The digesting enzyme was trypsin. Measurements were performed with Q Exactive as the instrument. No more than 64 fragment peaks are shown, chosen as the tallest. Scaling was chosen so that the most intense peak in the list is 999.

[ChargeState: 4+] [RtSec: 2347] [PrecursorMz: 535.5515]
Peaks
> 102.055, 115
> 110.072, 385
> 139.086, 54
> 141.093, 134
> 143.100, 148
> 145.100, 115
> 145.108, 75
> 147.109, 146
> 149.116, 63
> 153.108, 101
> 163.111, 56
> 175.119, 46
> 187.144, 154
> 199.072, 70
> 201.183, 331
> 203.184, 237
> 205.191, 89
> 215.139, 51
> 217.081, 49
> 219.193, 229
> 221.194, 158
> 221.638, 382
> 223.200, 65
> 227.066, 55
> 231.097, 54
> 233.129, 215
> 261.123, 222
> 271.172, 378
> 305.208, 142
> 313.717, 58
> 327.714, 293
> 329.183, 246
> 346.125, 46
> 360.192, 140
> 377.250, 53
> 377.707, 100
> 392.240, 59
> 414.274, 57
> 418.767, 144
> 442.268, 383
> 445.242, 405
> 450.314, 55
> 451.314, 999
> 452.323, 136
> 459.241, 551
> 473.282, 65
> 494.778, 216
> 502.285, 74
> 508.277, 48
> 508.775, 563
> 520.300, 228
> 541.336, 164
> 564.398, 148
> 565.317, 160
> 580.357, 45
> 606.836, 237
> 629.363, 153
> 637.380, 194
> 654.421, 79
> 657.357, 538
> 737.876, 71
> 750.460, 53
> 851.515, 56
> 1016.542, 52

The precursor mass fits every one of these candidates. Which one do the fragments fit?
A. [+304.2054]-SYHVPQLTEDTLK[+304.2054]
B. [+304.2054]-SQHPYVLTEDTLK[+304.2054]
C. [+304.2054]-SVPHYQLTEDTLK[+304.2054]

Answer: B

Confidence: 99%
Fragment ions:
451.31 y1+
564.40 y2+
392.24 b1+
520.30 b2+
657.36 b3+
329.18 b3++
377.71 b4++
459.24 b5++
1016.54 b6+
508.78 b6++
565.32 b7++
737.88 b10++
502.29 b2-H2O+
606.84 b8-H2O++
629.36 a3+
187.14 int. LT-CO
199.07 int. DT-H2O
215.14 int. LT
217.08 int. DT
231.10 int. TE
233.13 int. PY-CO
261.12 int. PY
346.13 int. TED
360.19 int. PYV
102.06 imm E
110.07 imm H